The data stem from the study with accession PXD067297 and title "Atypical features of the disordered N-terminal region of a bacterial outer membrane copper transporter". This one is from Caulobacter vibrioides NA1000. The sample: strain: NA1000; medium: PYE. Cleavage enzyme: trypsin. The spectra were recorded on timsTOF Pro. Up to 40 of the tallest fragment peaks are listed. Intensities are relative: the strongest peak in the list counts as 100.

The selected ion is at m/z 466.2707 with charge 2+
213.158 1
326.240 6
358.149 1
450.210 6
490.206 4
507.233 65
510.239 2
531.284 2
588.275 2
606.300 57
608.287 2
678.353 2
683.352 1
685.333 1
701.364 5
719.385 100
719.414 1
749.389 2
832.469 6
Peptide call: VILVGGMSR, 99%
Chemical formula: C40H74N12O11S; Theoretical neutral mass: 930.5321 Da; Mass error: -5.6 ppm; Backbone bonds with an ion: 5 of 8; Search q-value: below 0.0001; Taxon: Caulobacter vibrioides; Neutral mass: 930.527 Da; Order not shown by the fragments: G6-R9
Peaks accounted for: 450.210 -> y4, 507.233 -> y5, 606.300 -> y6, 719.385 -> y7, 832.469 -> y8, 213.158 -> b2, 326.240 -> b3, 490.206 -> y5-NH3